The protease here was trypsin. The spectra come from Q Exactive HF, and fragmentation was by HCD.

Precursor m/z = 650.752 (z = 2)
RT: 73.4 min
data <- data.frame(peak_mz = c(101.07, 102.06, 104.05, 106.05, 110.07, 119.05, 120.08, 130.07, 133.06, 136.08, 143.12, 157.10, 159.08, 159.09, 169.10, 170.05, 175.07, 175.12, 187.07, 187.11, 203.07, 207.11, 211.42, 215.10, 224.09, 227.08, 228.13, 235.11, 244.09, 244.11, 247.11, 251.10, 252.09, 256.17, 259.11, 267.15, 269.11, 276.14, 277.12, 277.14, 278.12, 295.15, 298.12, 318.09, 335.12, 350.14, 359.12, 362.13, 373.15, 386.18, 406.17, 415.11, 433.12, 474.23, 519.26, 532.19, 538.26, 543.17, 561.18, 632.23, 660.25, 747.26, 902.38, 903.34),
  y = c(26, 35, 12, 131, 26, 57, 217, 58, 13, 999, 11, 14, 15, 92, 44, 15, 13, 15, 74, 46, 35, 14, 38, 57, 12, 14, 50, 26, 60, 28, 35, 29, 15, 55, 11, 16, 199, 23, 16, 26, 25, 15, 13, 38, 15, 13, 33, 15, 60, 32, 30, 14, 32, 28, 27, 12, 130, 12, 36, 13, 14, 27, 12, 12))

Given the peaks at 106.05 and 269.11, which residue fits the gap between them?
The gap equals 163.06 and corresponds to tyrosine (Y), which has a residue mass of 163.06.

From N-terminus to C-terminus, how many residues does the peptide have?
11 amino acid residues.

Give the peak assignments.
mz,ion
106.05,y1
269.11,y2
215.10,b2
532.19,b5
660.25,b6
903.34,b8
251.10,y2-H2O
187.11,a2
159.08,int(GE-CO)
175.07,int(DS-CO)
187.07,int(GE)
203.07,int(DS)
244.09,int(DQ)
244.11,int(WG)
318.09,int(DSD)
350.14,int(GEY)
359.12,int(DDQ)
373.15,int(WGE)
433.12,int(DSDD)
101.07,immonium Q
102.06,immonium E
136.08,immonium Y
159.09,immonium W

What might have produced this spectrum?
VDSDDQWGEYS (99%)

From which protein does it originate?
Basigin (BSG, P35613), residues 192 to 202.

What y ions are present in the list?
y1 and y2.